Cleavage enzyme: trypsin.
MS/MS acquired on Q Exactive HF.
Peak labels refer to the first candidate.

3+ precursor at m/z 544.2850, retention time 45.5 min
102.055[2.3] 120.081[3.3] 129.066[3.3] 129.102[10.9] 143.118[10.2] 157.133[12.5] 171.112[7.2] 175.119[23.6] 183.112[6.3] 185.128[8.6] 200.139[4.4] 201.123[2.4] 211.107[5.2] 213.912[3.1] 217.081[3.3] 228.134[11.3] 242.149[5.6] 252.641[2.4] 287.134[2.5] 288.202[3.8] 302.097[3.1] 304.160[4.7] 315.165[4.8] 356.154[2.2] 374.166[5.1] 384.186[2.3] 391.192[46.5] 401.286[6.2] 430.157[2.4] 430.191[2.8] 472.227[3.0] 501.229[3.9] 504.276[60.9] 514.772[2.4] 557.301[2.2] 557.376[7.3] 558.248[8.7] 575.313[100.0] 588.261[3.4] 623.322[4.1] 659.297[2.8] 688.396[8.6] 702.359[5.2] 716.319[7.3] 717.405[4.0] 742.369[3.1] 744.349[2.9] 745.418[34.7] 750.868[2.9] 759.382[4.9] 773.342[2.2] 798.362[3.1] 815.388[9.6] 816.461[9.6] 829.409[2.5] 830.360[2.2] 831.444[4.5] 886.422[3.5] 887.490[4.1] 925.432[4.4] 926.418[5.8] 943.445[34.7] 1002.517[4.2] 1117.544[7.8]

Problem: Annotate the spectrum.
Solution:
y1 +R: 175.119
y2 +E: 304.160
y3 +S: 391.192
y4 +I: 504.276
y4++: 252.641
y5 +A: 575.313
y6 +L: 688.396
y7 +G: 745.418
y8 +A: 816.461
y9 +A: 887.490
y10 +D: 1002.517
y11 +D: 1117.544
y12++ +K: 623.322
y14++ +SA: 702.359
y15++ +N: 759.382
b2 +IN: 228.134
b3 +S: 315.165
b7: 744.349
b8 +A: 815.388
b9 +A: 886.422
b10 +G: 943.445
b10++: 472.227
y2-NH3: 287.134
y3-NH3: 374.166
y5-H2O: 557.301
y15-NH3++: 750.868
b2-NH3: 211.107
b8-NH3: 798.362
b10-H2O: 925.432
b10-NH3: 926.418
a2: 200.139
internal GL-CO: 143.118
internal LA-CO: 157.133
internal GL: 171.112
internal IS-H2O: 183.112
internal LA: 185.128
internal IS: 201.123
internal SE: 217.081
internal AGL: 242.149
internal DDA: 302.097
internal AKDD: 430.191
E immonium: 102.055

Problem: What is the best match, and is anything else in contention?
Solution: INSAKDDAAGLAISER
Estimated confidence: 99%
Other possibilities: n/a
Probably co-isolated: AGENC(+57.02)GVLLR [z=2] - b2 129.066, y2 288.202, y3 401.286, y5 557.376, y6 717.405, y7 831.444